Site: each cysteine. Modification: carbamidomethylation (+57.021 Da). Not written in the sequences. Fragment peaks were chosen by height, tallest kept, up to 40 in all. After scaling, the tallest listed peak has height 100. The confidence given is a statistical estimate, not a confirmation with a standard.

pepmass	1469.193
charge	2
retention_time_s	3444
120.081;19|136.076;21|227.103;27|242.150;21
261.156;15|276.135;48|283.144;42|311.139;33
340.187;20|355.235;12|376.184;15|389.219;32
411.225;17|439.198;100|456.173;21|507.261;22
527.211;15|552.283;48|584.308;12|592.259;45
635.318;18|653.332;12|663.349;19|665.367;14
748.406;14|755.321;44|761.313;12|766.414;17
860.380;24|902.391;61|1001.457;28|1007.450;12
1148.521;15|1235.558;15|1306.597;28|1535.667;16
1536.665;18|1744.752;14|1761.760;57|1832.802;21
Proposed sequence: YFQLLTPELAPEGGDASFVFYSEDNK
Chance of being right: 99%
Mods: none | Chemical formula: C136H193N29O44 | Calculated mass: 2936.3756 Da | Explained intensity: 86% | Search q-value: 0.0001 | Neutral mass: 2936.371 Da | Stretches of unproven order: Y1-F2, P7-L9, P11-E12, G13-D15, S22-E23, N25-K26
Assignments: 120.081 is imm. F; 136.076 is imm. Y; 227.103 is PE internal; 242.150 is QL internal; 261.156 is y2; 276.135 is FQ internal; 283.144 is a2; 311.139 is b2; 340.187 is PEL internal; 355.235 is QLL internal; 376.184 is y3; 389.219 is FQL internal; 411.225 is PELA internal; 439.198 is b3; 456.173 is PEGGD internal; 527.211 is FYSE internal; 552.283 is b4; 592.259 is y5; 665.367 is b5; 748.406 is b6-H2O; 755.321 is y6; 766.414 is b6; 902.391 is y7; 1001.457 is y8; 1148.521 is y9; 1235.558 is y10; 1306.597 is y11; 1535.667 is y14; 1536.665 is y14 isotope; 1761.760 is y16; 1832.802 is y17

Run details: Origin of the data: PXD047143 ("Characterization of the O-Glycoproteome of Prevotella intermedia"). The sample comes from Prevotella intermedia ATCC 25611 = DSM 20706. Sample details: strain: ATCC 25611. Proteolytic enzyme: trypsin. Acquired on Orbitrap Fusion Lumos.